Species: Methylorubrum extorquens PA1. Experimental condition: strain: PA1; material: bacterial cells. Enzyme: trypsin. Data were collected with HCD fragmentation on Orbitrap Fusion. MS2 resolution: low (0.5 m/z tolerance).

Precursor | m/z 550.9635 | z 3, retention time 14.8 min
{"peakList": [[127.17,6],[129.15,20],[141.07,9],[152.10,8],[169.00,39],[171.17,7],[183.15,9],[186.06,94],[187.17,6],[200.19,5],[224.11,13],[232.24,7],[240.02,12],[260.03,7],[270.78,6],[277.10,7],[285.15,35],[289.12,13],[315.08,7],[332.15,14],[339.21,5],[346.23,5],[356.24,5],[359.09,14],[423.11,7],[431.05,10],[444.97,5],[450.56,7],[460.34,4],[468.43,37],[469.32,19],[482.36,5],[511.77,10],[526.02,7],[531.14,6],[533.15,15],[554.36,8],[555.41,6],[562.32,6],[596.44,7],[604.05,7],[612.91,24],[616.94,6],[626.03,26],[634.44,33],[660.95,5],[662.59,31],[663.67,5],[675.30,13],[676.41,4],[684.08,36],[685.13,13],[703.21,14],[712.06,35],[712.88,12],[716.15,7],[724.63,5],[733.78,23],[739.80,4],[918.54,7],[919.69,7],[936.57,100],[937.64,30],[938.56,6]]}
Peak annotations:
468.43,y4
596.44,y5 +K
936.57,y9
554.36,y10²⁺ +K[Carbamyl]
634.44,y11²⁺ +C[Carbamidomethyl]
684.08,y12²⁺ +V
733.78,y13²⁺ +V
186.06,b2 +GQ
285.15,b3 +V
129.15,y1-H2O
918.54,y9-H2O
169.00,b2-NH3
937.64,y9 13C
Putative peptide: GQVVC[Carbamidomethyl]K[Carbamyl]PGSVKPHSK
ID confidence: probable
Mods: carbamidomethylation on C5 and carbamylation on K6; Molecular formula: C70H119N23O21S; Monoisotopic mass: 1649.8672 Da; Bond coverage: 7 of 14; Observed mass: 1649.869 Da; Order not shown by the fragments: G1-Q2, P7-V10, P12-K15